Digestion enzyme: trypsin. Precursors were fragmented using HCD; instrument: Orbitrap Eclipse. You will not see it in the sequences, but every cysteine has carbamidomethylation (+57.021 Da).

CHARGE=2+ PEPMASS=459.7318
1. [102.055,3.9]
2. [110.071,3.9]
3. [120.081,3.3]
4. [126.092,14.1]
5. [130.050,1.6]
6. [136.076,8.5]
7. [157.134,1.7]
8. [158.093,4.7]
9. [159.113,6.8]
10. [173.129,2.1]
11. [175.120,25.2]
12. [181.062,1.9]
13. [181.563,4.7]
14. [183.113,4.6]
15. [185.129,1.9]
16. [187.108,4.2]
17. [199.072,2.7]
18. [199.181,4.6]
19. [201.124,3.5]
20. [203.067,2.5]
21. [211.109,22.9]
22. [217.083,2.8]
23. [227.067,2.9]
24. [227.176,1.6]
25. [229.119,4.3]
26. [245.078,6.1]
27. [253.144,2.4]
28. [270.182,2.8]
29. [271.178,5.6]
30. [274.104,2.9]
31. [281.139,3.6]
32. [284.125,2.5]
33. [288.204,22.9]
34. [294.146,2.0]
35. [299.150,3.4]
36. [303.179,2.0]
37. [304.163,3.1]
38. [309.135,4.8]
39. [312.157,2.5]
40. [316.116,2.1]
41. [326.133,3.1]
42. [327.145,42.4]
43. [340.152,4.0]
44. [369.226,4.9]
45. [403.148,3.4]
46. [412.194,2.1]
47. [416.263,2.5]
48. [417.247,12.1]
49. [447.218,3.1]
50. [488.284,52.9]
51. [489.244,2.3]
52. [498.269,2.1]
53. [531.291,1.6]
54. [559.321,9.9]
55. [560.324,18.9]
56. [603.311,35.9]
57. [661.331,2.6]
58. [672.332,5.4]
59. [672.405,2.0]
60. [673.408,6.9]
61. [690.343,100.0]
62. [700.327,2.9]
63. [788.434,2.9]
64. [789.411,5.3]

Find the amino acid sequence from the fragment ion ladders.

Converting the precursor at m/z 459.7318 (2+) to neutral mass gives 917.449 Da.

The y ladder begins at 19.018 (water plus a proton) and is read from the C-terminus:
y1 175.120: +156.102 = R
y2 288.204: +113.084 = L/I
y3 417.247: +129.043 = E
y4 488.284: +71.037 = A
y5 603.311: +115.027 = D
y6 690.343: +87.032 = S
y7 789.411: +99.068 = V
Step from the last y ion to MH+: 129.05 = a gap consistent with E

b series from the N-terminal end, starting value H+ (1.007):
b1 130.050: +129.043 = a gap consistent with E
b2 229.119: +99.069 = V

Result: <129.043>VSDAELR, incomplete where a mass is shown. L stands for leucine or isoleucine, which have the same mass.

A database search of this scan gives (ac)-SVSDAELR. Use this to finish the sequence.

(ac)-S accounts for the 129.043 gap (calc. 129.043).
The peptide's calculated mass is 917.445 Da.

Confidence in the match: 0.90
Peak identities: 690.343 (y(6)+), 488.284 (y(4)+), 603.311 (y(5)+), 175.120 (y(1)+), 288.204 (y(2)+), 211.109 (b(2)-H2O+), 417.247 (y(3)+), 159.113 (internal-VS-CO), 271.178 (y(2)-NH3+), 672.332 (y(6)-H2O+), 789.411 (y(7)+), 158.093 (y(1)-NH3+), 229.119 (b(2)+), 187.108 (internal-VS), 102.055 (a(1)+), 201.124 (a(2)+), 403.148 (internal-SDAE), 274.104 (internal-SDA), 203.067 (internal-SD), 316.116 (internal-DAE), 130.050 (b(1)+)